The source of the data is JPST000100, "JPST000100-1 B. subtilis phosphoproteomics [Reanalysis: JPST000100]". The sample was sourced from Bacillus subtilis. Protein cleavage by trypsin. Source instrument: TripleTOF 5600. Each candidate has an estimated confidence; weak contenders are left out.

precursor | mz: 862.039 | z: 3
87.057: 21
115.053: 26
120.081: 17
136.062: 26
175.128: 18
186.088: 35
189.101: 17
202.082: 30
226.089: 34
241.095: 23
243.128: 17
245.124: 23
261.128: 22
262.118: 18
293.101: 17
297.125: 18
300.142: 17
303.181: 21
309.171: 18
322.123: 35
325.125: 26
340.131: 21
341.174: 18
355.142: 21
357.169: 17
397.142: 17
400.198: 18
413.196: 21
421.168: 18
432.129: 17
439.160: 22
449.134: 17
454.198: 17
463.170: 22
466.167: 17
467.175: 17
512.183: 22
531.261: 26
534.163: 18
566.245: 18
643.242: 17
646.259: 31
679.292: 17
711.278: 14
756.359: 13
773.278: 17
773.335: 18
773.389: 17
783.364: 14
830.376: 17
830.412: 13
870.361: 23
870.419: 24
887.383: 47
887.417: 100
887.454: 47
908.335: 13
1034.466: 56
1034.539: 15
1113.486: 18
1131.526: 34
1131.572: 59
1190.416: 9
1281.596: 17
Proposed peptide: NSGGGQYFGGGQNDNPFGGNQNNQR, strong, 90%
PTMs: none | Chemical formula: C105H150N38O40 | Bond coverage: 8 of 24 | Protein: Single-stranded DNA-binding protein A (ssbA, P37455) | Position in protein: 120-144
Marked peaks:
y2	303.181
y4	531.261
y7	830.376
y8	887.417
y9	1034.466
y10	1131.526
y17(2+)	887.383
b2	202.082
y3-NH3	400.198
b3-H2O	241.095
b5-H2O	355.142
b7-H2O	646.259
a1	87.057
FGG internal	262.118
Imm-F	120.081